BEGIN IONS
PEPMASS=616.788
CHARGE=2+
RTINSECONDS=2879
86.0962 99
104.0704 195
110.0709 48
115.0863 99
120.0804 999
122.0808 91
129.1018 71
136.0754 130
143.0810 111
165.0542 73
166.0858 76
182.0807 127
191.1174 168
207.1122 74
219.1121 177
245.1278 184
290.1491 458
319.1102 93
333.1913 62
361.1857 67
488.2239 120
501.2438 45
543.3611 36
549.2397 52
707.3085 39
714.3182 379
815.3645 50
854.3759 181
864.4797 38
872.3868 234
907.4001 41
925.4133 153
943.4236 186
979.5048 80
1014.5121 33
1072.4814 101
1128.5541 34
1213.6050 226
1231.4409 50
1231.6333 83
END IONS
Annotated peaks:
* 166.0858 = y1 +F
* 488.2239 = y4 +HGQ
* 714.3182 = y6 +PE
* 815.3645 = y7 +T
* 872.3868 = y8 +G
* 943.4236 = y9 +A
* 143.0810 = b2 +AA
* 290.1491 = b3 +F
* 361.1857 = b4 +A
* 854.3759 = y8-H2O
* 925.4133 = y9-H2O
* 1072.4814 = y10-H2O
* 501.2438 = b6-H2O
* 115.0863 = a2
* 333.1913 = a4
* 191.1174 = internal AF-CO
* 219.1121 = internal AF
* 549.2397 = internal PEHGQ
* 110.0709 = imm(H)
* 120.0804 = imm(F)
Call: AAFAGTPEHGQF (99%)
Chemical formula: C56H77N15O17; Bond coverage: 7 of 11; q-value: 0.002; Measured neutral mass: 1231.561 Da; Stretches of unproven order: P7-E8, H9-Q11

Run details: The study's record names Homo sapiens and Human immunodeficiency virus 1. The peptides went into the measurement without being digested by a protease. Instrument of acquisition: Q Exactive HF.